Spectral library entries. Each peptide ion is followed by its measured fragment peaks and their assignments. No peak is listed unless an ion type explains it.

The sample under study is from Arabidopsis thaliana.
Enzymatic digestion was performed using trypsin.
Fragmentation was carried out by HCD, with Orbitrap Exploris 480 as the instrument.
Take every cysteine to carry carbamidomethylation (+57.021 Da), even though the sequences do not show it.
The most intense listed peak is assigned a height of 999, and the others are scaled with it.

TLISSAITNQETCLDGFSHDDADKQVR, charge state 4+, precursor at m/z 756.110
120.0790 286 F immonium
133.0412 70 C(cam) immonium
187.1414 999 a2
197.1254 141 b2-H2O
215.1361 795 b2
228.0941 123 internal SSA-H2O
246.1059 95 internal SSA
296.1918 165 internal LIS-H2O
310.2074 150 b3-H2O
314.2012 135 internal LIS
359.1872 91 internal ISSA
397.2375 56 b4-H2O
401.2340 60 internal LISS
513.3056 69 y4-NH3
530.3408 176 y4
555.3079 73 b6-H2O
573.3157 59 b6
585.7667 97 y10++
687.8121 181 y12++
716.3973 83 y6
745.3291 146 y13++
801.8685 127 y14++
802.3741 172 y14++ isotope
831.4185 68 y7
881.8735 143 y15++
932.4023 297 y16++
987.9222 71 y17-H2O++
988.4191 105 y17-NH3++
996.9289 137 y17++
1052.4413 102 y18-NH3++
1083.5168 58 y9
1109.4667 59 y19-NH3++
1117.9634 61 y19++
1159.9844 92 y20-NH3++
1168.4963 176 y20++
1170.5381 102 y10
1374.6321 73 y12
Reliability: near certain, 99%

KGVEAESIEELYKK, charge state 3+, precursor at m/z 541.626
129.1004 999 y1-H2O
130.0844 174 y1-NH3
136.0737 262 Y immonium
147.1106 247 y1
157.0945 92 internal GV
173.1259 180 internal SI-CO
201.0843 53 internal EA
201.1205 50 internal SI
215.1358 55 internal IE-CO
229.1131 28 internal VE
241.0781 41 internal EE-H2O
243.1309 62 internal IE
257.1934 60 a3
259.0877 91 internal EE
275.2033 272 y2
285.1882 40 b3
286.1347 36 internal GVE
292.1612 249 internal YK
331.6915 74 y5-H2O++
354.1605 63 internal IEE-H2O
372.1698 131 internal IEE
396.2136 167 y6-H2O++
397.2039 48 b4-NH3
414.2286 112 b4
438.2660 230 y3
457.2685 47 a5
459.2039 30 internal ESIE
461.7605 34 y7++
467.2523 32 b5-H2O
468.2440 56 b5-NH3
485.2644 232 b5
505.2756 36 y8++
535.2307 37 internal EELY
535.9365 39 precursor-NH3+++
551.3481 226 y4
586.3124 28 a6
596.2969 54 b6-H2O
614.3043 295 b6
662.3834 72 y5-H2O
673.3430 47 a7
680.3878 320 y5
683.3253 318 b7-H2O
701.3350 646 b7
747.8753 60 y13++
791.4188 172 y6-H2O
796.4069 68 b8-H2O
809.4275 625 y6
814.4163 207 b8
922.5079 87 y7
943.4542 84 b9
1009.5353 137 y8
1072.5009 64 b10
1209.6249 34 y10
Reliability: near certain, 99%

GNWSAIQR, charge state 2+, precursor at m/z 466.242
155.0431 133 b2-NH3
159.0894 999 W immonium
172.0696 192 b2
175.1159 281 y1
286.1454 118 y2-NH3
303.1729 149 y2
416.2543 229 y3
487.2918 539 y4
574.3220 979 y5
760.3969 391 y6
Reliability: near certain, 99%

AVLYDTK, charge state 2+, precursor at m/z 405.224
136.0739 156 Y immonium
143.1156 999 a2
147.1110 203 y1
230.1503 79 y2-H2O
248.1562 452 y2
256.1989 284 a3
526.2428 212 y4
639.3277 176 y5
Reliability: very likely, 95%

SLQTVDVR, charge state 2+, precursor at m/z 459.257
158.0910 120 y1-NH3
173.1259 999 a2
175.1165 234 y1
201.1202 620 b2
274.1822 545 y2
389.2104 177 y3
589.3214 371 y5
717.3789 394 y6
Reliability: near certain, 99%